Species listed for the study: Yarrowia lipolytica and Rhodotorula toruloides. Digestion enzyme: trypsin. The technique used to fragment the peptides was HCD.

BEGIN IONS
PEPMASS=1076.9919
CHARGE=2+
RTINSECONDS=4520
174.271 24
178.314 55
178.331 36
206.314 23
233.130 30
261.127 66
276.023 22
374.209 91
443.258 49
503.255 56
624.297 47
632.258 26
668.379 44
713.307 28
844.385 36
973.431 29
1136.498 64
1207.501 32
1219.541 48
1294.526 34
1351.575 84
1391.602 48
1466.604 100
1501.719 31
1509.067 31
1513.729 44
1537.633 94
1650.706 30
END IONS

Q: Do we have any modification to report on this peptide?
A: Yes, oxidation on M1.

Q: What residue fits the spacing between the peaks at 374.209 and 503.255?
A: It works out to 129.046, which fits glutamate (E) (residue mass 129.043).

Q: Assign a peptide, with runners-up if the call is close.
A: M[Oxidation]LLELADGSAYEGYSFGADK (99%)

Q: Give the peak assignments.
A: 233.130 a2, 261.127 b2, 374.209 b3, 503.255 b4, 624.297 y6, 844.385 y8, 973.431 y9, 1136.498 y10, 1351.575 y13, 1466.604 y14, 1537.633 y15, 1650.706 y16